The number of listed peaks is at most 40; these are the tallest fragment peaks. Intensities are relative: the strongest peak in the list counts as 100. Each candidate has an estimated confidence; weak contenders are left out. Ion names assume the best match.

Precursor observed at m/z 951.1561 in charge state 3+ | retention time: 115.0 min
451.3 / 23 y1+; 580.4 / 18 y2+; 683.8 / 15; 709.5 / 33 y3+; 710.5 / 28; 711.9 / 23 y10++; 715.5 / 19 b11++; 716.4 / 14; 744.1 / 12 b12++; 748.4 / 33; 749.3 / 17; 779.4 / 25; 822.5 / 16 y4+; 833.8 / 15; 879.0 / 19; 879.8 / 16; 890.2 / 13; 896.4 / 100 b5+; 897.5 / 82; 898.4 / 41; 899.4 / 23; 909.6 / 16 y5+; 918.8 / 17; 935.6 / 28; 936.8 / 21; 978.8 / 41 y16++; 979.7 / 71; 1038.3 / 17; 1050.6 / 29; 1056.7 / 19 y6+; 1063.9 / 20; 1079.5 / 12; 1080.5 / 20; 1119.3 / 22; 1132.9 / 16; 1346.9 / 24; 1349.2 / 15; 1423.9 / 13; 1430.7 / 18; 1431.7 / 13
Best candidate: [+304.2071]-QMNMSPPPGNAGPVIM[+15.9949]SIEEK[+304.2071]
Reliability: 0.90
Modified residues: a TMTpro tag on the N-terminus, oxidation on M16 and a TMTpro tag on K21 | Chemical formula: C110[13C]14H205N27[15N]4O38S3 | Theoretical neutral mass: 2850.4575 Da | Precursor error: -3.9 ppm | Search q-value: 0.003 | Precursor neutral mass: 2850.446 Da

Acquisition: Source species: Homo sapiens. Digestion of the proteins employed trypsin. Fragmentation: CID; instrument: Orbitrap Eclipse. Fragment masses are of low resolution, good to about 0.5 m/z.